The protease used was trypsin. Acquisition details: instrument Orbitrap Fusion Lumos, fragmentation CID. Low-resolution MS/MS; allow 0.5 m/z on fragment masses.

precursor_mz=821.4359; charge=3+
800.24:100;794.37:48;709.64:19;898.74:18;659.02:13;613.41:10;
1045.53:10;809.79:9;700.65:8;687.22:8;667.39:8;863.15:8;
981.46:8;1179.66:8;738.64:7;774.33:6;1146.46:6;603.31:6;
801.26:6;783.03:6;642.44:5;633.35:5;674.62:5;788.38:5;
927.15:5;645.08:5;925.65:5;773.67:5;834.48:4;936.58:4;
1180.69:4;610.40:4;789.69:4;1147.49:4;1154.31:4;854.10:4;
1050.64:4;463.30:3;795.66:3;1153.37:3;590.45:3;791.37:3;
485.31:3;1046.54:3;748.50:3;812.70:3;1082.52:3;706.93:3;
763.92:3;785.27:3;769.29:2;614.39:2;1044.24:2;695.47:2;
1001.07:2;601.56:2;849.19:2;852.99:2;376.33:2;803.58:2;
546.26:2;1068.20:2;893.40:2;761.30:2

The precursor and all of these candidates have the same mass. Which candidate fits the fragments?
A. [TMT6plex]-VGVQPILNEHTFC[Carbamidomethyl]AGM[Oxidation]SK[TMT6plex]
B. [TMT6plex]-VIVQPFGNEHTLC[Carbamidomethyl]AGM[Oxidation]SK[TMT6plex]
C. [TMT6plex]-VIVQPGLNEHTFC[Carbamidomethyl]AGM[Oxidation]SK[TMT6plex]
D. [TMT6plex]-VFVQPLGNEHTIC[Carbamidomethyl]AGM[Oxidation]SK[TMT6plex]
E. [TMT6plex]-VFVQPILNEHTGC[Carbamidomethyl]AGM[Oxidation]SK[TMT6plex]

A; [TMT6plex]-VGVQPILNEHTFC[Carbamidomethyl]AGM[Oxidation]SK[TMT6plex]. Matched b and y ion counts: 23 for A, 11 for B, 21 for C, 11 for D and 11 for E.

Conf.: confident, 99%
Peak assignments: {"709.64": "b11^2", "898.74": "b14^2", "659.02": "b10^2", "613.41": "b4", "1045.53": "y7", "700.65": "b11-H2O^2", "687.22": "y16-H2O^3", "667.39": "y4", "863.15": "b13^2", "1179.66": "b9", "1146.46": "y8", "783.03": "b12^2", "642.44": "y9^2", "927.15": "b15^2", "925.65": "y14^2", "936.58": "b7", "1180.69": "b9 isotope", "610.40": "y3", "1147.49": "y8 isotope", "1050.64": "b8", "463.30": "y2", "485.31": "b3", "1046.54": "y7 isotope", "706.93": "y10^2", "763.92": "y11^2", "614.39": "b4 isotope", "1044.24": "b17^2", "376.33": "y1"}